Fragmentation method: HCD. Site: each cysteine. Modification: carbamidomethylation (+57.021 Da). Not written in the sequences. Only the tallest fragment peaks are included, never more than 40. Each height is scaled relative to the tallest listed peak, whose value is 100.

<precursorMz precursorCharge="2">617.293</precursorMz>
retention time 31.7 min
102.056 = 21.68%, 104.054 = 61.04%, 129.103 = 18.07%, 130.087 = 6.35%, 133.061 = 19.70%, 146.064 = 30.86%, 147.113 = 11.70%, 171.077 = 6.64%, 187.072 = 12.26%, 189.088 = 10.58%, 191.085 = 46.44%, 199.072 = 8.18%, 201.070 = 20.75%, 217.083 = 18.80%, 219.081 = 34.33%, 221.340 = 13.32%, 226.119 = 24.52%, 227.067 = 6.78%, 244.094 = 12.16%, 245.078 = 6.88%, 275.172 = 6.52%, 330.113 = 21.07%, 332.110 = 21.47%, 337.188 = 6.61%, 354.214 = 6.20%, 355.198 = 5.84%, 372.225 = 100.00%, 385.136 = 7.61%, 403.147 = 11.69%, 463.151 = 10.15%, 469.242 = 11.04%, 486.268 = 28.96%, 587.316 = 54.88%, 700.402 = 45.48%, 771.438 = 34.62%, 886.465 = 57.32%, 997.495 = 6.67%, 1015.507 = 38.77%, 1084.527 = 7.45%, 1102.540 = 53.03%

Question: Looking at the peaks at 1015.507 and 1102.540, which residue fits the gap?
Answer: The difference is 87.033, which corresponds to serine (S), residue mass 87.032.

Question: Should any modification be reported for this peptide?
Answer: No modifications to list.

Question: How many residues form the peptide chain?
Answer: 11 residues.

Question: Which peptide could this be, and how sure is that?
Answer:
  MSEDALTNPQK (confidence 99%)

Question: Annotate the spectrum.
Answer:
y1: 147.113
y2: 275.172
y3: 372.225
y4: 486.268
y5: 587.316
y6: 700.402
y7: 771.438
y8: 886.465
y9: 1015.507
y10: 1102.540
b2: 219.081
b4: 463.151
y1-H2O: 129.103
y1-NH3: 130.087
y3-H2O: 354.214
y3-NH3: 355.198
y4-NH3: 469.242
y9-H2O: 997.495
y10-H2O: 1084.527
b2-H2O: 201.070
b3-H2O: 330.113
a2: 191.085
internal DA: 187.072
internal SE-CO: 189.088
internal SE-H2O: 199.072
internal SE: 217.083
internal PQ: 226.119
internal ED-H2O: 227.067
internal ED: 245.078
internal SED: 332.110
internal SEDA: 403.147
E immonium: 102.056
M immonium: 104.054

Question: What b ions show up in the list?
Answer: b2 and b4.